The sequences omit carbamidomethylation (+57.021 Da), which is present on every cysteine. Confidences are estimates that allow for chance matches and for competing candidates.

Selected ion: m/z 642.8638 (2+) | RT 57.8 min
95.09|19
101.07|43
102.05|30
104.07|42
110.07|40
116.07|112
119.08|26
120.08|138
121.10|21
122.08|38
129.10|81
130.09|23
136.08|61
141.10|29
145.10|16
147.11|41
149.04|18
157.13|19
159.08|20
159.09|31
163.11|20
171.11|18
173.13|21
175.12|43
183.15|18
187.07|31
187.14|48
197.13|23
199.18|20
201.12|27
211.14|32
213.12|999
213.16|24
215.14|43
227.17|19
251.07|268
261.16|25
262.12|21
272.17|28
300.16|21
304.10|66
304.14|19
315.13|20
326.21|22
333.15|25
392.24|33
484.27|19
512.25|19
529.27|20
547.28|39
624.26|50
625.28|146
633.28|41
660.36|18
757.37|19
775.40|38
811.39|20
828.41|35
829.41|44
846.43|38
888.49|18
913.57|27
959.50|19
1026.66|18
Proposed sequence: TLFNALDAILPP
Confidence: 99%
Not ruled out: none close
PTMs: none
Error: +0.4 ppm
Share of listed intensity explained: 55%
Bond coverage: 8 of 11
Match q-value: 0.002
Precursor neutral mass: 1283.713 Da
Cleavage: one end was not made by the enzyme
Order taken from the database: T1-L2, F3-A5
Peak labels:
y2: 213.12
immonium F: 120.08
y1: 116.07
a2: 187.14
b8-NH3: 829.41
b2: 215.14
b5: 547.28
b8: 846.43
b7: 775.40
b8-H2O: 828.41
int LP: 211.14
int DA: 187.07
int LF: 261.16
int FNA: 333.15
b2-H2O: 197.13
y3: 326.21
int FN: 262.12
int DA-CO: 159.08
b5-H2O: 529.27
int IL-CO: 199.18
b7-H2O: 757.37
int IL: 227.17
b9: 959.50
b6: 660.36
int LP-CO: 183.15

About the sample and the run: Species: Pocillopora acuta. Sample conditions: material: whole larvae (pool of 10); time: stage 4 settler. The proteins were cleaved with trypsin. The instrument in this experiment was Q Exactive HF; ions were fragmented by HCD.